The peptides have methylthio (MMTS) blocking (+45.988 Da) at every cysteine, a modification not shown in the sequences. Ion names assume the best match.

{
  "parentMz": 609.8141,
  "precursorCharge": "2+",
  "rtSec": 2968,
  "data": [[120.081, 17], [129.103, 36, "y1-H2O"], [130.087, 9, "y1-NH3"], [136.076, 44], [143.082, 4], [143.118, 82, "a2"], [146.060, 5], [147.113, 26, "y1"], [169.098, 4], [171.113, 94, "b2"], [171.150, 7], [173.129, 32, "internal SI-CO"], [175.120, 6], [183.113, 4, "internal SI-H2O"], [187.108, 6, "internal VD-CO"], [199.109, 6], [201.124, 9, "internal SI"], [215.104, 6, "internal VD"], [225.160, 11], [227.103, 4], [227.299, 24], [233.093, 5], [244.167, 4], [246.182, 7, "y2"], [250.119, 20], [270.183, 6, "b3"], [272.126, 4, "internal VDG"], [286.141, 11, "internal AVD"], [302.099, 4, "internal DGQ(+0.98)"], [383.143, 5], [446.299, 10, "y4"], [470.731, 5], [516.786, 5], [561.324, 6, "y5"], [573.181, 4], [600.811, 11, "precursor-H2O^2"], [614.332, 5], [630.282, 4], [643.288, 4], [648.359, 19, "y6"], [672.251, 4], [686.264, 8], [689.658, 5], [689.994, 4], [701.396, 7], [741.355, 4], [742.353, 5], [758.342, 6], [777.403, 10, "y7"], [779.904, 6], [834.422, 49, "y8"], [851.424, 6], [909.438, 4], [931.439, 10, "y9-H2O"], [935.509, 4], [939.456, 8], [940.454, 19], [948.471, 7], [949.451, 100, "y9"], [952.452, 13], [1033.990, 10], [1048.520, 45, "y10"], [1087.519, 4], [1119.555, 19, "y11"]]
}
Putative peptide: VAVDGQ(+0.98)SDSIVK
Chance of being right: 0.99
PTMs: deamidation on Q6
Formula: C51H87N13O21
Calculated monoisotopic mass: 1217.6139 Da
Precursor error: -0.2 ppm
Cleavages seen: 10 of 11
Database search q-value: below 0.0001
Stretches of unproven order: S9-I10

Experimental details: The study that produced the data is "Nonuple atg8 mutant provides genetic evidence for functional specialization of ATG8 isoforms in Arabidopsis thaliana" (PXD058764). The sample material stems from Arabidopsis thaliana. Sample details: strain: Col-0; material: seedlings, 7-day-old; extract: streptavidin pull-down of biotinylated proteins, on-bead trypsin digest. Digestion protease: trypsin. Measured on Orbitrap Exploris 480 (HCD).